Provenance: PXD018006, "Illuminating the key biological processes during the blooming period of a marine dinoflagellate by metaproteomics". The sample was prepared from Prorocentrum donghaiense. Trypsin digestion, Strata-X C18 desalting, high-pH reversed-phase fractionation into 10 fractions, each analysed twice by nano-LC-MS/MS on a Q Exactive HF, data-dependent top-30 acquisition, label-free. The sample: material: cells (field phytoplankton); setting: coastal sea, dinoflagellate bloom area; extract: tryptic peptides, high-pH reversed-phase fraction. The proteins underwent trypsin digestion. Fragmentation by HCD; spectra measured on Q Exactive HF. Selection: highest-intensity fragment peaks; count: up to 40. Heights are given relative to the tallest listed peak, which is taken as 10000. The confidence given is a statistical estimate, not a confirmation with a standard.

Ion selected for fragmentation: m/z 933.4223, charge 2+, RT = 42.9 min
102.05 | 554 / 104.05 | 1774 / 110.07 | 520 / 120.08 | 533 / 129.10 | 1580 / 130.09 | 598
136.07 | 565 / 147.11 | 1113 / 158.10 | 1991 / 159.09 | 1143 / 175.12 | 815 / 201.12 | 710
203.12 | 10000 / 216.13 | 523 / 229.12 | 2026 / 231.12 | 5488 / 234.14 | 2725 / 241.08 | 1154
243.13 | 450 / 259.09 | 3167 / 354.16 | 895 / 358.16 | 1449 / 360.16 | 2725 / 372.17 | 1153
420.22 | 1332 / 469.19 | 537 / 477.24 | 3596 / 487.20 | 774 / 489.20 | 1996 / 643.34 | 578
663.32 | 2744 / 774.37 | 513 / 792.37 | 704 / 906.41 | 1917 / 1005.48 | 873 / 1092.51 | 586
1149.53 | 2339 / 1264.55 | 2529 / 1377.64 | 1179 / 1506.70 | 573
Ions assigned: 147.11 [y1 +K] | 234.14 [y2 +S] | 420.22 [y3 +W] | 477.24 [y4 +G] | 663.32 [y5 +W] | 792.37 [y6 +E] | 906.41 [y7 +N] | 1005.48 [y8 +V] | 1092.51 [y9 +S] | 1149.53 [y10 +G] | 1264.55 [y11 +D] | 1377.64 [y12 +L] | 231.12 [b2 +MV] | 360.16 [b3 +E] | 489.20 [b4 +E] | 129.10 [y1-H2O] | 130.09 [y1-NH3] | 216.13 [y2-H2O] | 203.12 [a2] | 201.12 [internal VE-CO] | 229.12 [internal VE] | 241.08 [internal EE-H2O] | 243.13 [internal EL] | 259.09 [internal EE] | 354.16 [internal EEL-H2O] | 358.16 [internal VEE] | 372.17 [internal EEL] | 487.20 [internal EELD] | 102.05 [imm(E)] | 104.05 [imm(M)] | 159.09 [imm(W)]
Proposed sequence: MVEELDGSVNEWGWSK
Reliability: firm
PTMs: none; Formula: C82H120N20O28S; Calculated mass: 1864.8302 Da; Precursor mass error: -0.1 ppm; Matched intensity: 90%; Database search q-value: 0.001; Source protein: phosphopyruvate hydratase (PCOR1329_LOCUS6598, A0ABN9PW94); Neutral mass: 1864.830 Da